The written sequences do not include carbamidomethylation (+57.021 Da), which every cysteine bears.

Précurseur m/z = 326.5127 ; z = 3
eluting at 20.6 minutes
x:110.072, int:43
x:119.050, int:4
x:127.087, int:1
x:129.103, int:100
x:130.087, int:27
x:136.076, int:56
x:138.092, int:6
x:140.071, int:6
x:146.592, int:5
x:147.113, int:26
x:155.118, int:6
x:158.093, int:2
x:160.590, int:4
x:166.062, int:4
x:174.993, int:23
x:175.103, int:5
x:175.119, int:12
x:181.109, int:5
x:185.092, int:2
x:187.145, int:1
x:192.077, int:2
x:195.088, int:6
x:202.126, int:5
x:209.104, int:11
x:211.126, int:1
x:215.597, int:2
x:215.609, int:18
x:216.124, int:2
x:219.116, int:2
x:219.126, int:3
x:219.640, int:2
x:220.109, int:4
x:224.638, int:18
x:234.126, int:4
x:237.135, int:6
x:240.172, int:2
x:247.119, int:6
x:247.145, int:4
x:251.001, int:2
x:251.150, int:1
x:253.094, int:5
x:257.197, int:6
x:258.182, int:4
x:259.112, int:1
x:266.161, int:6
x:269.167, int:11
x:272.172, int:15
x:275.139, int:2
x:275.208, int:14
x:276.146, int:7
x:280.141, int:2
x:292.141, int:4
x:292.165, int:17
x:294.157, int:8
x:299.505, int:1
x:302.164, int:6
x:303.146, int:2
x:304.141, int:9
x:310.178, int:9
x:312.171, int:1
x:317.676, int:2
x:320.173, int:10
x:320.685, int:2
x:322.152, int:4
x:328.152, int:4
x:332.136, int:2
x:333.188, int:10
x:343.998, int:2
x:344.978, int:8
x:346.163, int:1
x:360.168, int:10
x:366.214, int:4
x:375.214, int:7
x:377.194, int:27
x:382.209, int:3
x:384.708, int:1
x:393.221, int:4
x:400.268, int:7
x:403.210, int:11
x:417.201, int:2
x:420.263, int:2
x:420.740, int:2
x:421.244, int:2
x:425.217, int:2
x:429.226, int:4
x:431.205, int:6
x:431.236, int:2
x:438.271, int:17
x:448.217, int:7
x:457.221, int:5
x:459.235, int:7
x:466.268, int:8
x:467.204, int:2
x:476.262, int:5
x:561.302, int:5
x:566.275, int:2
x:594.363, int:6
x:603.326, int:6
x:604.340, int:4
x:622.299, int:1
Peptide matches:
1. M[+15.9949]VHGVYKK (confidence 75%)
Observed mass: 976.516 Da
Ion assignments:
- 110.07: immonium H
- 129.10: y1-18
- 130.09: y1-17
- 136.08: immonium Y
- 147.11: y1
- 211.13: y3-17^2
- 219.12: a2
- 219.64: y3^2
- 257.20: y2-18
- 258.18: y2-17
- 275.21: y2
- 294.16: VHG internal
- 320.17: b3-64
- 366.21: y6^2
- 377.19: b4-64
- 420.26: y3-18
- 421.24: y3-17
- 438.27: y3
- 457.22: HGVY internal
- 476.26: b5-64
- 594.36: y5
Likely co-fragmented peptide: AHAHLDTGR (3+, m/z 326.50): y1 175.12, b2 209.10, b3 280.14, y3 333.19, b4 417.20, y4 448.22, y5 561.30

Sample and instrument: Experimental condition: material: SDS-PAGE gel band of immunoprecipitate; treatment: immunoprecipitation with monoclonal antibody; extract: antibody pull-down, in-gel digest. Enzyme used for proteolysis: trypsin. Note that fragmentation was by HCD.